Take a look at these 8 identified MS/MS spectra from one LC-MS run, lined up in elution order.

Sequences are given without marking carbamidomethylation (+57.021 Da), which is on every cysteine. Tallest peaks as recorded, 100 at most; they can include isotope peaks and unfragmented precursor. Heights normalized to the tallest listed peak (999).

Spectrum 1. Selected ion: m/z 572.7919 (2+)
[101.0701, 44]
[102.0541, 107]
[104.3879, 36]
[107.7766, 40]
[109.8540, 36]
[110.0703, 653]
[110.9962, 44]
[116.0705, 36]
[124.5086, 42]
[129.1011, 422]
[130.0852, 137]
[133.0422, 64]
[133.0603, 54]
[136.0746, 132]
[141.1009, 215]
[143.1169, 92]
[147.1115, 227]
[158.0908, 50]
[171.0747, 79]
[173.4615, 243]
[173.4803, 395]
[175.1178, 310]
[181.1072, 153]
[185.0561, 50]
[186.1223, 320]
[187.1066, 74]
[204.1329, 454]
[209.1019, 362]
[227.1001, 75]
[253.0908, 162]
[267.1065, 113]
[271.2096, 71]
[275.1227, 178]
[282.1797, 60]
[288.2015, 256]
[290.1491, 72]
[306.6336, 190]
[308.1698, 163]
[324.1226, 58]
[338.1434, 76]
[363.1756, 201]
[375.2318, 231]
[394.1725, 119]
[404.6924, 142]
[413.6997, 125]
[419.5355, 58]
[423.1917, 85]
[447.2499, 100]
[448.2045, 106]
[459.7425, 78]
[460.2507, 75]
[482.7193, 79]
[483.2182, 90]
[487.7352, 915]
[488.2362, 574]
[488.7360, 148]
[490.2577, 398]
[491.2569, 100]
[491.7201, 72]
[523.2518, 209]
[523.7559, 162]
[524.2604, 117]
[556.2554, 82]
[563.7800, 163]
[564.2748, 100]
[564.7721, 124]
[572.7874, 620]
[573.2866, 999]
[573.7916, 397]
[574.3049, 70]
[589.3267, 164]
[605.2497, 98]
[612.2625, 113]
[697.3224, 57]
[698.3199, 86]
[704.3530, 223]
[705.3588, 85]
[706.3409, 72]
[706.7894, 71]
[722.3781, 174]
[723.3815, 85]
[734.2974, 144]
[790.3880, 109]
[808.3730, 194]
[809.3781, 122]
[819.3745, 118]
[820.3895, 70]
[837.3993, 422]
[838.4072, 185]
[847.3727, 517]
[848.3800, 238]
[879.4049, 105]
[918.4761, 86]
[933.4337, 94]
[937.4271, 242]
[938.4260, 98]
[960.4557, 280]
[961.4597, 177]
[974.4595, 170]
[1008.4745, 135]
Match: VAHDFQSGVGK, secure, 99%
PTMs: none
Precursor error: +1.7 ppm
Observed mass: 1143.569 Da
Peak annotations:
  101.07 Q immonium
  110.07 H immonium
  129.10 y1-18
  130.09 y1-17
  143.12 a2
  147.11 y1
  186.12 y2-18
  187.11 y2-17
  204.13 y2
  308.17 b3
  423.19 b4
  447.25 y5
  487.74 y9^2
  488.24 y9^2 isotope
  488.74 y9^2 2nd isotope
  523.25 y10^2
  523.76 y10^2 isotope
  524.26 y10^2 2nd isotope
  563.78 prec-18^2
  564.27 prec-17^2
  564.77 prec-17^2 isotope
  572.79 prec^2
  698.32 b6
  722.38 y7
  723.38 y7 isotope
  837.40 y8
  838.41 y8 isotope
  974.46 y9

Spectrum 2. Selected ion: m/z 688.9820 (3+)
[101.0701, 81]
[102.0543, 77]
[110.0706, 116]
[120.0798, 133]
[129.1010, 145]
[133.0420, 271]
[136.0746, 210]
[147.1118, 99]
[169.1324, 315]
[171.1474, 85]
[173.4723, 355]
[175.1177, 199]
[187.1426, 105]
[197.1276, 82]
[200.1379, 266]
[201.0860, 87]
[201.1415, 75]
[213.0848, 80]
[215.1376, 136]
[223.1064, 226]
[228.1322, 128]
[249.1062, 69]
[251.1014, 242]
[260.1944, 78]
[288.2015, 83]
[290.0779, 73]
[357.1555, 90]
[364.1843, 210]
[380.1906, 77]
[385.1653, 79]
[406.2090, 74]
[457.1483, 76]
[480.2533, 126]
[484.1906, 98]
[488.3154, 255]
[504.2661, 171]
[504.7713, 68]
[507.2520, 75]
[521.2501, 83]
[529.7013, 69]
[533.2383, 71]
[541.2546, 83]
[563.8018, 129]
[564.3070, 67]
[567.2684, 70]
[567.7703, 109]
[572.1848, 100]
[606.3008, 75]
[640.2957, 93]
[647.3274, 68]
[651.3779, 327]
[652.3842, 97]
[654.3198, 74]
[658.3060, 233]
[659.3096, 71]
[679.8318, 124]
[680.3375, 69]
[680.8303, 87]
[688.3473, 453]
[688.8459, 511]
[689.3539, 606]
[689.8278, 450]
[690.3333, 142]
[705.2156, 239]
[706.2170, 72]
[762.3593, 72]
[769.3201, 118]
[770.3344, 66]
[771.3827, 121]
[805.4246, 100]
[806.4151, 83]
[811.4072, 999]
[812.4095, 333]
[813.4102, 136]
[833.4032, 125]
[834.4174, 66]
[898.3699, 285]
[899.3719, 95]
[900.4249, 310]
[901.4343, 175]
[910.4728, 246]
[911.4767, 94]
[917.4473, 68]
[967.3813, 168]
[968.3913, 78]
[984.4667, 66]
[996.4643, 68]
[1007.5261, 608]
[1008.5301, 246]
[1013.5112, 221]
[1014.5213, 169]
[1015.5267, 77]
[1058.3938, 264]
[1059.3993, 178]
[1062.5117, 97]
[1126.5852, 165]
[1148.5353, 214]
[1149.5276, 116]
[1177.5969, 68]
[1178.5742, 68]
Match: LTHQCEECPVCYSLIR, secure, 99%
PTMs: only the fixed ones
Precursor error: +0.7 ppm
Observed mass: 2063.924 Da
Peak annotations:
  101.07 Q immonium
  102.05 E immonium
  110.07 H immonium
  133.04 C(cam) immonium
  136.07 Y immonium
  175.12 y1
  187.14 a2
  197.13 b2-18
  215.14 b2
  288.20 y2
  357.16 int(CPV)
  364.18 int(YSL)
  385.17 b6^2
  406.21 y6^2
  480.25 b4
  488.32 y4
  504.27 y8^2
  504.77 y8^2 isotope
  529.70 b8^2
  640.30 y10-17^2
  651.38 y5
  652.38 y5 isotope
  769.32 b6
  811.41 y6
  812.41 y6 isotope
  813.41 y6 2nd isotope
  898.37 b7
  899.37 b7 isotope
  910.47 y7
  911.48 y7 isotope
  1007.53 y8
  1008.53 y8 isotope
  1058.39 b8
  1059.40 b8 isotope

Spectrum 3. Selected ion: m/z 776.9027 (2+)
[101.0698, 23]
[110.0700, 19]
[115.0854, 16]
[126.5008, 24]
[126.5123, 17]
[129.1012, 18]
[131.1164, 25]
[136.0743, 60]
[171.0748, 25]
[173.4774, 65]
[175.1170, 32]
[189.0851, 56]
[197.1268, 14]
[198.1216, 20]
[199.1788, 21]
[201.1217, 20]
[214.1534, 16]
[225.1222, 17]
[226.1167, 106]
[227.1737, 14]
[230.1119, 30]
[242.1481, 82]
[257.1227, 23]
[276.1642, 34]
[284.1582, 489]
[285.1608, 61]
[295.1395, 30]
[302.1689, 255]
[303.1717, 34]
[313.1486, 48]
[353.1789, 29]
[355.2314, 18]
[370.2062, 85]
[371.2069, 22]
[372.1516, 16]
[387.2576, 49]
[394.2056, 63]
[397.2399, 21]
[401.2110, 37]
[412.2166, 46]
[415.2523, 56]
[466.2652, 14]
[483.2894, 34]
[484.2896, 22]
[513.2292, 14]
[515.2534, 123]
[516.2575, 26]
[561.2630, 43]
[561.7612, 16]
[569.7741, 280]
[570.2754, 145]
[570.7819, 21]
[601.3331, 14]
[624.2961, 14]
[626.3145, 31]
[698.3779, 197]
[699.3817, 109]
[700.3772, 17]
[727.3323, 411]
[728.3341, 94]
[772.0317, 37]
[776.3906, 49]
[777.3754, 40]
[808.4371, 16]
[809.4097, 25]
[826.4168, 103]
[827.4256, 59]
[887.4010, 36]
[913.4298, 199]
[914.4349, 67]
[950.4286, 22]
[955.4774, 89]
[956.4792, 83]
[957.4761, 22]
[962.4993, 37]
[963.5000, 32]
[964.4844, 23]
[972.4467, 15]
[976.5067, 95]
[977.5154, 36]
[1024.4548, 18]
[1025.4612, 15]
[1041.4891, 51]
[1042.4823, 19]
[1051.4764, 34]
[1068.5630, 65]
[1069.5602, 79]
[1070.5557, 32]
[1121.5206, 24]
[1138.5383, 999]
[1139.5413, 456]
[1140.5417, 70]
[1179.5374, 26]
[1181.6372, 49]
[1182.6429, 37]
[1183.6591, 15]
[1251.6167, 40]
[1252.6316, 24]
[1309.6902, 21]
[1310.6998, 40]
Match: TSLLPQSVPDNPER, secure, 99%
PTMs: none
Precursor error: +1.0 ppm
Observed mass: 1551.791 Da
Peak annotations:
  101.07 Q immonium
  171.07 b2-18
  175.12 y1
  189.09 b2
  197.13 int(VP)
  198.12 int(PQ-28)
  199.18 int(LL-28)
  201.12 int(SL)
  226.12 int(PQ)
  227.17 int(LL)
  284.16 b3-18
  285.16 b3-18 isotope
  295.14 int(PQS-18)
  302.17 b3
  303.17 b3 isotope
  313.15 int(PQS)
  387.26 a4
  397.24 b4-18
  401.21 y3
  412.22 int(PQSV)
  415.25 b4
  515.25 y4
  516.26 y4 isotope
  561.26 y10-17^2
  561.76 y10-17^2 isotope
  569.77 y10^2
  570.28 y10^2 isotope
  570.78 y10^2 2nd isotope
  624.30 int(PQSVPD)
  626.31 y11^2
  727.33 y6
  728.33 y6 isotope
  913.43 y8
  914.43 y8 isotope
  1024.45 y9-17
  1025.46 y9-17 isotope
  1041.49 y9
  1121.52 y10-17
  1138.54 y10
  1139.54 y10 isotope
  1140.54 y10 2nd isotope
  1251.62 y11

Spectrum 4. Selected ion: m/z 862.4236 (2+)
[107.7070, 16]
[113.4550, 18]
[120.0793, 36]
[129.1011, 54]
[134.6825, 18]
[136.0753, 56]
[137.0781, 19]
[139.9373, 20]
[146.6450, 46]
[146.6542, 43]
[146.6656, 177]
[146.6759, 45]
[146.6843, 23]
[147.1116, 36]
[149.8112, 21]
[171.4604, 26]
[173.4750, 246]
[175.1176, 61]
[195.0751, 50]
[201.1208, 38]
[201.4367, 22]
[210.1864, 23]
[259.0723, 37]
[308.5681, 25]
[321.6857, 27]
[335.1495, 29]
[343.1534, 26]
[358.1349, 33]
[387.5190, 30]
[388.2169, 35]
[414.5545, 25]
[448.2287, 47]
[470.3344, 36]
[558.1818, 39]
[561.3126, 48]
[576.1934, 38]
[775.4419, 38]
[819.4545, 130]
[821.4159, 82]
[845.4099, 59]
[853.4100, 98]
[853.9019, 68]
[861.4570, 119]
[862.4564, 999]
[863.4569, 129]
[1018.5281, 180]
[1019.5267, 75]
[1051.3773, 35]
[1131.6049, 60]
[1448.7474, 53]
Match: QM(ox)TDTINETILLCR, secure, 99%
PTMs: oxidation on M2
Precursor error: +2.7 ppm
Observed mass: 1722.833 Da
Peak annotations:
  175.12 y1
  259.07 b2-17
  335.15 y2
  448.23 y3
  561.31 y4
  576.19 b5-17
  775.44 y6
  853.41 prec-18^2
  1018.53 y8
  1019.53 y8 isotope
  1131.60 y9
  1448.75 y12

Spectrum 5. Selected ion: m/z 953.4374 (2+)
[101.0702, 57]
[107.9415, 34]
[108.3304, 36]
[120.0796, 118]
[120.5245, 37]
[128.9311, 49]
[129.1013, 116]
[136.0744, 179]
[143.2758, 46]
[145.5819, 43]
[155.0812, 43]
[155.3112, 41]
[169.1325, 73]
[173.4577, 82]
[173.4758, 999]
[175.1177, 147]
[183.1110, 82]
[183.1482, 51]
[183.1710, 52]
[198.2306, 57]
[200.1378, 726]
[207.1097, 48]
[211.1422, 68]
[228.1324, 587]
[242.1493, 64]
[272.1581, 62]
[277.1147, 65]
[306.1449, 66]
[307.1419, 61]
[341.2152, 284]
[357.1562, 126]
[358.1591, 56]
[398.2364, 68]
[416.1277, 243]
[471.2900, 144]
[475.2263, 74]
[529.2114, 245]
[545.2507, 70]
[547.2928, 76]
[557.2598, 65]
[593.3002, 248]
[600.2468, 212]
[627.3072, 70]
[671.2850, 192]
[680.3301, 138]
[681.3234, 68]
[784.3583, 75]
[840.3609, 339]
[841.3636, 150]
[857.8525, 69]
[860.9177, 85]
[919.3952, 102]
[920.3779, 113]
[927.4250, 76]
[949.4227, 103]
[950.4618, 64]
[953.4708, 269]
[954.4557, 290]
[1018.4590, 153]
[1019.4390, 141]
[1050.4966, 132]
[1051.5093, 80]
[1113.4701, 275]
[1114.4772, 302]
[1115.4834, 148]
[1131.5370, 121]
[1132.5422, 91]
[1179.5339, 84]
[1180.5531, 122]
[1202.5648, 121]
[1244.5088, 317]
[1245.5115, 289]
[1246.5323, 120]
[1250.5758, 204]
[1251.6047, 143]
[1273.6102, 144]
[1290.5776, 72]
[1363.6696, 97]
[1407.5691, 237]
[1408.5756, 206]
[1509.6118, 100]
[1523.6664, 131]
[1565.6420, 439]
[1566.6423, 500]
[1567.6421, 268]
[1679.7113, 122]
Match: NLIGTYMCICSPGYTR, secure, 99%
PTMs: only the fixed ones
Precursor error: +1.0 ppm
Observed mass: 1904.860 Da
Peak annotations:
  136.07 Y immonium
  175.12 y1
  200.14 a2
  228.13 b2
  272.16 int(IGT)
  341.22 b3
  398.24 b4
  593.30 y5
  680.33 y6
  840.36 y7
  841.36 y7 isotope
  1113.47 y9
  1114.48 y9 isotope
  1115.48 y9 2nd isotope
  1244.51 y10
  1245.51 y10 isotope
  1407.57 y11
  1408.58 y11 isotope
  1565.64 y13
  1566.64 y13 isotope
  1567.64 y13 2nd isotope

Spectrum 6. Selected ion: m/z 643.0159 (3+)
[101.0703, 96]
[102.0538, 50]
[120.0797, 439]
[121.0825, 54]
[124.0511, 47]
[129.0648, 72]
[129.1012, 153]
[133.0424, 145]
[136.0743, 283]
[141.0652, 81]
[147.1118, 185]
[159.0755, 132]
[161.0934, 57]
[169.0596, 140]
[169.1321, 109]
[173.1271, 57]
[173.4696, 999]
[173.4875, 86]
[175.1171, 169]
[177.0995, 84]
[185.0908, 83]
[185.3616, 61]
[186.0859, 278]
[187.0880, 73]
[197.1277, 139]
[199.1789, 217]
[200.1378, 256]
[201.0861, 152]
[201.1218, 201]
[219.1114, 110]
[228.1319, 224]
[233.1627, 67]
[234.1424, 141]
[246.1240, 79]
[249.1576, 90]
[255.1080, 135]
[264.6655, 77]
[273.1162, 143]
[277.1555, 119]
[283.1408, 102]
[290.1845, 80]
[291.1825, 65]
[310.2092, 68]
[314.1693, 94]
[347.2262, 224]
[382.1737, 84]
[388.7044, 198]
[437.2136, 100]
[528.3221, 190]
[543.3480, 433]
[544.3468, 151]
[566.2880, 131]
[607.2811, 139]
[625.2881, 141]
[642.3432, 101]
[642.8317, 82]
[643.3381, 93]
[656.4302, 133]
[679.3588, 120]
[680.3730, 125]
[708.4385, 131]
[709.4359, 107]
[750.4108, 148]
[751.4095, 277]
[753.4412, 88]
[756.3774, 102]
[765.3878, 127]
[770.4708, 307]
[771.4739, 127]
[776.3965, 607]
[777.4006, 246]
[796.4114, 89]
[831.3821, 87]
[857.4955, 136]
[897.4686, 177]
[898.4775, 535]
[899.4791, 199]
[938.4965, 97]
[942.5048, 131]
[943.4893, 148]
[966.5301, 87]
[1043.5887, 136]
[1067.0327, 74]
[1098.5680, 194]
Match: TGAGPASTLQCLNLPVLSK, secure, 99%
PTMs: only the fixed ones
Precursor error: +0.7 ppm
Observed mass: 1926.026 Da
Peak annotations:
  101.07 Q immonium
  129.10 y1-18
  133.04 C(cam) immonium
  141.07 b2-18
  147.11 y1
  159.08 b2
  234.14 y2
  347.23 y3
  437.21 b6-18
  543.35 y5
  544.35 y5 isotope
  625.29 b8-18
  656.43 y6
  753.44 y7-17
  756.38 b9
  770.47 y7
  771.47 y7 isotope
  1043.59 y9

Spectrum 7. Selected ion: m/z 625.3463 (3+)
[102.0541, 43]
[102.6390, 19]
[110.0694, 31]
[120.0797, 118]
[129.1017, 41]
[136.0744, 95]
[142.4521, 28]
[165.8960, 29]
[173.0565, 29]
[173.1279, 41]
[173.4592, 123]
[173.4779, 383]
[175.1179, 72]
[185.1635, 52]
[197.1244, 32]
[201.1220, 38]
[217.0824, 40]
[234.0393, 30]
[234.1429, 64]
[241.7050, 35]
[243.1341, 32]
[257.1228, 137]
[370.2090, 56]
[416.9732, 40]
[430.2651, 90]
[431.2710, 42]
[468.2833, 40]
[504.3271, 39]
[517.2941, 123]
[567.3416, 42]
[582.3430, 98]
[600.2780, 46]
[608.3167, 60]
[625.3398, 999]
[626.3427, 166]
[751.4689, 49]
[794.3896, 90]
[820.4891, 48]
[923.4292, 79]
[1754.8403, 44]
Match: LPSGLLVASLENYSPVSK, probable, 90%
PTMs: none
Precursor error: -1.4 ppm
Observed mass: 1873.017 Da
Peak annotations:
  102.05 E immonium
  129.10 y1-18
  136.07 Y immonium
  234.14 y2
  430.27 y4
  431.27 y4 isotope
  468.28 b5
  517.29 y5
  567.34 int(PSGLLV)
  625.34 prec^3
  751.47 b8
  794.39 y7
  820.49 b9-18
  923.43 y8

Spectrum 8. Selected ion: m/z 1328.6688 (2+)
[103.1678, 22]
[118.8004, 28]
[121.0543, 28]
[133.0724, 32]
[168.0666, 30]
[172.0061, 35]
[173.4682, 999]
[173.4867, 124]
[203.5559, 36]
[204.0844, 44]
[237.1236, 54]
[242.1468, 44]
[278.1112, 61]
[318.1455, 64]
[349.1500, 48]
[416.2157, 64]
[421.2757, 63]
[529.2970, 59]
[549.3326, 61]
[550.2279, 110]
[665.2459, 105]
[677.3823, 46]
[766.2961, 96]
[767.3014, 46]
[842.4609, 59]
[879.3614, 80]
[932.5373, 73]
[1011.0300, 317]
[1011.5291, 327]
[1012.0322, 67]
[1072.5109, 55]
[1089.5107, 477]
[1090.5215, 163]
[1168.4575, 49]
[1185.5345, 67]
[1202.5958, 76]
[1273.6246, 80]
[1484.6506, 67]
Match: YNAADTPPLLQQAALPLLTNDECK, probable, 90%
PTMs: only the fixed ones
Precursor error: +0.6 ppm
Observed mass: 2655.323 Da
Peak annotations:
  278.11 b2
  349.15 b3
  421.28 int(PPLL)
  549.33 int(PPLLQ)
  665.25 y5
  766.30 y6
  767.30 y6 isotope
  1011.03 y18^2
  1011.53 y18^2 isotope
  1012.03 y18^2 2nd isotope
  1089.51 y9
  1090.52 y9 isotope
  1202.60 y10
  1273.62 y11

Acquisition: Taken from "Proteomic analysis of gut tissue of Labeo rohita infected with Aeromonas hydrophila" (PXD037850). The sample material stems from Labeo rohita. Conditions of this sample: material: intestine tissue; treatment: vehicle (PBS injection); time: 48 hours post infection. The proteins had been digested by trypsin. Acquisition: HCD on Orbitrap Fusion.